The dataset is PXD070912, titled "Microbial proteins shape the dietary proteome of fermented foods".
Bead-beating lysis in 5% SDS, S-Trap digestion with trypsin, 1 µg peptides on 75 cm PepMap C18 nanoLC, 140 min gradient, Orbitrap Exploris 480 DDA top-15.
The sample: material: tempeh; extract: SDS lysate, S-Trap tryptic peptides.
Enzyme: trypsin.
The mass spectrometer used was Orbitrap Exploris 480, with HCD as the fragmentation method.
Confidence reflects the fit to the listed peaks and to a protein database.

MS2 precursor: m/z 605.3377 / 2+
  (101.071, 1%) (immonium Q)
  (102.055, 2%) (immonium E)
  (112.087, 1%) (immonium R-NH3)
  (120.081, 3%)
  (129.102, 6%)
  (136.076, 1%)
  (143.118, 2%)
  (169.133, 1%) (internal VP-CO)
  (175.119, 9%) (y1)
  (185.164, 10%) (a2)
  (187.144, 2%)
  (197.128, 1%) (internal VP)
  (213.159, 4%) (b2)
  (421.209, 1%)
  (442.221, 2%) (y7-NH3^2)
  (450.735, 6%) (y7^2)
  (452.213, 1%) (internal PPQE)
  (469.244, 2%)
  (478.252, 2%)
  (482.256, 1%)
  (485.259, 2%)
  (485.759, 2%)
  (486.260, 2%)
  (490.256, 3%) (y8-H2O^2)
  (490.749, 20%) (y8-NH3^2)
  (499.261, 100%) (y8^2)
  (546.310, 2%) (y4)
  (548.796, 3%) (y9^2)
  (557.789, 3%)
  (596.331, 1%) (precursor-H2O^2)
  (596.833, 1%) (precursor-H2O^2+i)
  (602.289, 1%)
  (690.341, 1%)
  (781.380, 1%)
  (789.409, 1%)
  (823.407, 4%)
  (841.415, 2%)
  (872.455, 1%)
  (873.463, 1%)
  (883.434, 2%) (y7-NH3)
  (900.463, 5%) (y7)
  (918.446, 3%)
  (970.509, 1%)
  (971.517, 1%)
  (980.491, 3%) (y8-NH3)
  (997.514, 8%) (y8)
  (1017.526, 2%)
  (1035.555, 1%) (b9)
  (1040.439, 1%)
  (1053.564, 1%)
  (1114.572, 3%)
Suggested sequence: LVPPQESQRR (high)
Modified residues: none; Molecular formula: C51H88N18O16; Intensity explained: 77%; Backbone bonds with an ion: 5 of 9; Observed mass: 1208.661 Da; Cleavage: one end was not made by the enzyme; Residues the ladder does not order: P4-E6, S7-R9